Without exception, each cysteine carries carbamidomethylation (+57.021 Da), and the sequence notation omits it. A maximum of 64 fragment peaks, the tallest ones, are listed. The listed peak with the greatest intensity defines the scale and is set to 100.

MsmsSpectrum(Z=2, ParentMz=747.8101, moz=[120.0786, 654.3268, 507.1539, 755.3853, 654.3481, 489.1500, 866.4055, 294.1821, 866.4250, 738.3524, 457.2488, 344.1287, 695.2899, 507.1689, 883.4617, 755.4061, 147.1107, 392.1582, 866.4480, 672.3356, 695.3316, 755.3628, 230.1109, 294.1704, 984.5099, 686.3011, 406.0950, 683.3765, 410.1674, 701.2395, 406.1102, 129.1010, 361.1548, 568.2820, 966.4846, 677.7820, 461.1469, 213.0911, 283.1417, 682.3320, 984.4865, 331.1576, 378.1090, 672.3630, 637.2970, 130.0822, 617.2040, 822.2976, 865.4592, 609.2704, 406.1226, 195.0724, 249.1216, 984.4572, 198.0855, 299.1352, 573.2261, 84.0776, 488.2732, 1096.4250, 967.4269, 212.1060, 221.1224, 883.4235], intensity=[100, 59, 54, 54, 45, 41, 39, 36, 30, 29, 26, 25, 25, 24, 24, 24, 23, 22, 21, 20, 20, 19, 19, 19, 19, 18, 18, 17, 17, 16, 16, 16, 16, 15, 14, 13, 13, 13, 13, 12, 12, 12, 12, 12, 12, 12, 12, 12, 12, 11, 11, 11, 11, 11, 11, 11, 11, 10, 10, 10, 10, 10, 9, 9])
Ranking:
1) CTRDECDTYFK: 0.90
Mods: only the fixed ones | Calculated mass: 1493.5915 Da | Precursor error: +9.4 ppm | Cleavages seen: 4 of 10 | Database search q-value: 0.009 | Source protein: Protein jagged-1 (JAG1, P78504) | Protein positions: 66-76 | Neutral mass: 1493.606 Da
What each peak is: 147.1107: y1; 294.1821: y2; 457.2488: y3; 822.2976: b6; 129.1010: y1-H2O; 120.0786: imm. F

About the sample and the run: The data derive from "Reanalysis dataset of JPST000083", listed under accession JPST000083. The sample was taken from Homo sapiens. Deep proteome profiling of a human induced pluripotent stem cell line by single-shot LC-MS/MS on a two-meter monolithic silica C18 capillary column without prefractionation. there are no experimental groups. Conditions of this sample: strain: 414C2 induced pluripotent stem cell line; material: cells. The digestion used trypsin. The instrument in this experiment was TripleTOF 5600.